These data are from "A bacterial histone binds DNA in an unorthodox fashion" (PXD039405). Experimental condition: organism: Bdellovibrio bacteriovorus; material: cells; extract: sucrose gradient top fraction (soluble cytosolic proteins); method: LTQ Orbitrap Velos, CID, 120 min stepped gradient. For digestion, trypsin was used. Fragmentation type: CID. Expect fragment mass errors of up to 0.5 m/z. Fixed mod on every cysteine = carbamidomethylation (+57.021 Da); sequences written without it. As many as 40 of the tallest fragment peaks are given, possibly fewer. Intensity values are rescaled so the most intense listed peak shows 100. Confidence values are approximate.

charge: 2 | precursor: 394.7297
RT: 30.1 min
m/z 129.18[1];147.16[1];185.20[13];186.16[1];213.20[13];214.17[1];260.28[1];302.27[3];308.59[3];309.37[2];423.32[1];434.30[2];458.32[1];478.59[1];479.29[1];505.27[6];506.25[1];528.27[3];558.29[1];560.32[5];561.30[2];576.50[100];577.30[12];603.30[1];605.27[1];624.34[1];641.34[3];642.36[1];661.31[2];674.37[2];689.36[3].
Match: VLAATEGK, confident
Formula: C34H61N9O12
Theoretical neutral mass: 787.4440 Da
Error: +1.1 ppm
Intensity explained: 79%
Bonds covered: 4 of 7
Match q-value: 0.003
Stretches of unproven order: T5-K8
Annotation: 185.20 a2, 213.20 b2, 434.30 y4, 505.27 y5, 506.25 y5+i, 576.50 y6, 577.30 y6+i, 689.36 y7